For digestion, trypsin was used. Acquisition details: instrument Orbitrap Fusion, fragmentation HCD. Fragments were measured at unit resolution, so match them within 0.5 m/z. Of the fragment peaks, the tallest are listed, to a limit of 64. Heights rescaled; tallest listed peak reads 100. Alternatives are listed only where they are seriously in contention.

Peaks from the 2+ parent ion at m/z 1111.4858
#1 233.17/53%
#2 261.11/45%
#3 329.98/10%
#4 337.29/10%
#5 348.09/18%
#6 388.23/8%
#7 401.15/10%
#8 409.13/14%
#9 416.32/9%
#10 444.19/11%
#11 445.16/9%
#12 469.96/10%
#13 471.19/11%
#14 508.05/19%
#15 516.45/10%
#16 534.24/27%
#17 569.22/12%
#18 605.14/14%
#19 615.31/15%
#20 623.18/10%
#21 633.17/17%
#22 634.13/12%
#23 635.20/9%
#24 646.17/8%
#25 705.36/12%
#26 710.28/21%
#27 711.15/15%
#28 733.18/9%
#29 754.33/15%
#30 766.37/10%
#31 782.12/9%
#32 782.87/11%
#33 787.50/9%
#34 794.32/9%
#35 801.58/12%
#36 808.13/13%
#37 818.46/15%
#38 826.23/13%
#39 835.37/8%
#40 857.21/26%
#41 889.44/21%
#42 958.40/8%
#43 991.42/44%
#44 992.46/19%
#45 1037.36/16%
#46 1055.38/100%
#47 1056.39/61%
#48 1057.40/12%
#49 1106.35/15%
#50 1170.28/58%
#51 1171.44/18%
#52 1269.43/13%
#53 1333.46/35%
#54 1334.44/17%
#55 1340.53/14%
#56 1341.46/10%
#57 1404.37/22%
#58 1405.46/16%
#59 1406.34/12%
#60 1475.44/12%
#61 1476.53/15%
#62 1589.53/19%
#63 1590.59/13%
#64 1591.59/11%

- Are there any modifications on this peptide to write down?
  Yes. Reportable: oxidation on M1 and oxidation on M18.

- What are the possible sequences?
  M(+15.99)LSADVNAAYDPTFSDVM(+15.99)DK (confidence 0.99)

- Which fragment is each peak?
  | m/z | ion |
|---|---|
| 1055.38 | y9 |
| 1056.39 | y9 13C |
| 1170.28 | y10 |
| 233.17 | a2 |
| 261.11 | b2 |
| 1333.46 | y11 |
| 534.24 | b5 |
| 857.21 | y7 |
| 1404.37 | y12 |
| 710.28 | y6 |
| 889.44 | b9 |
| 508.05 | y4 |
| 1589.53 | y14 |
| 1171.44 | y10 13C |
| 348.09 | b3 |
| 1334.44 | y11 13C |
| 633.17 | b6 |
| 1405.46 | y12 13C |
| 1037.36 | y9-18 |
| 818.46 | b8 |
| 615.31 | b6-18 |
| 605.14 | a6 or y5-18 |
| 409.13 | y3 |
| 1590.59 | y14 13C |
| 1475.44 | y13 |
| 623.18 | y5 |
| 329.98 | b3-18 |
| 401.15 | b4-18 |
| 958.40 | y8 |